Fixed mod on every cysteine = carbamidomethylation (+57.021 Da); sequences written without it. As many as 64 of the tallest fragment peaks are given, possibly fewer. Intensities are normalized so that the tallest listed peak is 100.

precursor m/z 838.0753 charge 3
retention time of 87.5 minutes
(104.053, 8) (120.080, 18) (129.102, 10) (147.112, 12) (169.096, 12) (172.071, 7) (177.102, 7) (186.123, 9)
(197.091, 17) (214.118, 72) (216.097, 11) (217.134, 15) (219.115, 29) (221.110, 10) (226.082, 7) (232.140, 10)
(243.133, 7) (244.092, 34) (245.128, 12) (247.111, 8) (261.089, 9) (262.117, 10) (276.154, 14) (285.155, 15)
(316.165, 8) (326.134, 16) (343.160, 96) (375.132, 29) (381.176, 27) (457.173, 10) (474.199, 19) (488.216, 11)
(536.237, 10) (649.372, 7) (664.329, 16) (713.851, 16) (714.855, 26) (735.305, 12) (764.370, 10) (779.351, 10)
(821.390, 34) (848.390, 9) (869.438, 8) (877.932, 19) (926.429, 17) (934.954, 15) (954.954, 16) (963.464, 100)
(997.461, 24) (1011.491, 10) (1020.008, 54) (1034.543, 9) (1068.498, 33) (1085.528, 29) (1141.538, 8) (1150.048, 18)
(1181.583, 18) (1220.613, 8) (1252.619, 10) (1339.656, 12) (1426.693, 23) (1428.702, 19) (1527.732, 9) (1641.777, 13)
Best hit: VNEMLGNINTSSALAAFDKMEEK
Probability: 0.99
Not ruled out: none in contention
PTMs: none | Elemental formula: C106H174N28O38S2 | Monoisotopic mass: 2511.1985 Da | Precursor error: +2.2 ppm | Intensity explained: 81% | Cleavages seen: 20 of 22 | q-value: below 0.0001 | Measured neutral mass: 2511.204 Da
Identified fragments: 963.464 = y18(2+) | 343.160 = b3 | 214.118 = b2 | 1020.008 = y19(2+) | 244.092 = int(NE) | 821.390 = y15(2+) | 1068.498 = y9 | 1085.528 = y20(2+) | 375.132 = int(NEM) | 381.176 = y6-18(2+) | 997.461 = y8 | 1426.693 = y13 | 877.932 = y16(2+) | 474.199 = b4 | 1150.048 = y21(2+) | 120.080 = imm(F) | 1181.583 = y10 | 197.091 = b2-17 | 926.429 = y7 | 664.329 = y5 | 713.851 = y13(2+) | 954.954 = y18-17(2+) | 326.134 = b3-17 | 285.155 = int(LGN) | 934.954 = y17(2+) | 276.154 = y2 | 1641.777 = y15 | 1339.656 = y12 | 147.112 = y1 | 488.216 = int(NEML) | 216.097 = int(NT) | 1252.619 = y11 | 1011.491 = y19-17(2+) | 536.237 = y4 | 457.173 = b4-17 | 764.370 = y14(2+) | 129.102 = y1-18 | 779.351 = y6 | 1527.732 = y14 | 186.123 = a2 | 261.089 = int(EM) | 104.053 = imm(M) | 1141.538 = y21-17(2+) | 226.082 = int(NE-18) | 172.071 = int(GN)

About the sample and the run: Organism(s): Marchantia polymorpha. Sample details: run type: fraction series; material: thallus with rhizoids; pooled conditions: Tak-1, Tak-2, Mpfer-1, Mpmri-1; extract: strong cation exchange fractionation; fraction: SCX fraction 8. Protease used: trypsin. Instrument: Q Exactive Plus (fragmentation by HCD).